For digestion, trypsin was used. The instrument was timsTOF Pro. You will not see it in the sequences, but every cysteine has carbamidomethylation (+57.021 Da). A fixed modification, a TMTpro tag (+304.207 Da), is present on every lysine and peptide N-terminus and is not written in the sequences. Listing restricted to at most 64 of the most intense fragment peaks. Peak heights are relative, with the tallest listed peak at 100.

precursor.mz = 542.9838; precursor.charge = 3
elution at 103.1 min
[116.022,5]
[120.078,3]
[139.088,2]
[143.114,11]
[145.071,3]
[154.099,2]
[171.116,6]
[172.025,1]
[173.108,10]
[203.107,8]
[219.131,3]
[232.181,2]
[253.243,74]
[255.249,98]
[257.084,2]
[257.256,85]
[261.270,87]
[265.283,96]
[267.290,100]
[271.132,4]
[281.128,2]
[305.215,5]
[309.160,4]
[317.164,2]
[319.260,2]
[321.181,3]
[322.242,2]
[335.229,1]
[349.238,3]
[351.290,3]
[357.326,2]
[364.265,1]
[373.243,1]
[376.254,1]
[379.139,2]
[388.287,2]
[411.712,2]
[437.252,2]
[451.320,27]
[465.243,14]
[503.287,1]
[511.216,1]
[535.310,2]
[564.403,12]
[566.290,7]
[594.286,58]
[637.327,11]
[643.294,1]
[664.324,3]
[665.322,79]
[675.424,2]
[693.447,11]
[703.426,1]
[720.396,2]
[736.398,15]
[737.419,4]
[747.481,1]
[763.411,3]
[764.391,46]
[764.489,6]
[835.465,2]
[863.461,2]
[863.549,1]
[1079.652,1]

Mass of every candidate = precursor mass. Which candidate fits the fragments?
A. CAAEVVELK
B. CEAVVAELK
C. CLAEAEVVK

CEAVVAELK, labeled B. Tally of matched b and y ions: 4 for A, 10 for B and 2 for C.

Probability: 99%
Interpreted peaks: y1 (451.320) | y2 (564.403) | y3 (693.447) | y4 (764.489) | y5 (863.549) | b1 (465.243) | b2 (594.286) | b3 (665.322) | b4 (764.391) | b5 (863.461) | a1 (437.252) | a2 (566.290) | a3 (637.327) | a4 (736.398) | a5 (835.465) | whole tag (305.215)